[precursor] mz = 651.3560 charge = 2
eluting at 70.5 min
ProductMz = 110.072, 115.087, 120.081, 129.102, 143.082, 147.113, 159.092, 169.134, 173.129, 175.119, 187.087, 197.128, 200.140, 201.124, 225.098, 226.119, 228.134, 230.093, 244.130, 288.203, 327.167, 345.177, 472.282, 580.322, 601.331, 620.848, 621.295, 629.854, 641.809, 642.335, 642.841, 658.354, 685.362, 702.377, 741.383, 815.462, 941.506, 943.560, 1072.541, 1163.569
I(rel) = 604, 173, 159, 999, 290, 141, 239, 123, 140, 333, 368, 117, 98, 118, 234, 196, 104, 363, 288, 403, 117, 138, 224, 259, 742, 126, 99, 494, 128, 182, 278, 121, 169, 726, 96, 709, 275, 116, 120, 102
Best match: [+43.0058]-VTDKLTPVTER, very likely
Modifications: carbamylation on the N-terminus
Theoretical neutral mass: 1300.6987 Da
Intensity explained: 47%
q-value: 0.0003
From protein: Proteasome subunit beta (NEMVEDRAFT_v1g101124, A7S1L2)
Order not fixed by the main ion series: P7-E10
Ion assignments: y1 (175.119), y5 (601.331), y6 (702.377), y7 (815.462), y8 (943.560), y8^2+ (472.282), y10^2+ (580.322), b1 (143.082), b2 (244.130), b2-H2O (226.119), a1 (115.087), parent-NH3^2+ (642.841), PV-CO internal (169.134), VT-CO internal (173.129), PV internal (197.128), VT internal (201.124), TDK-H2O internal (327.167), TDK internal (345.177)

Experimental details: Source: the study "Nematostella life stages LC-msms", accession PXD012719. The sample was sourced from Nematostella vectensis. Cleaved with trypsin. Instrument = Q Exactive; fragmentation = HCD.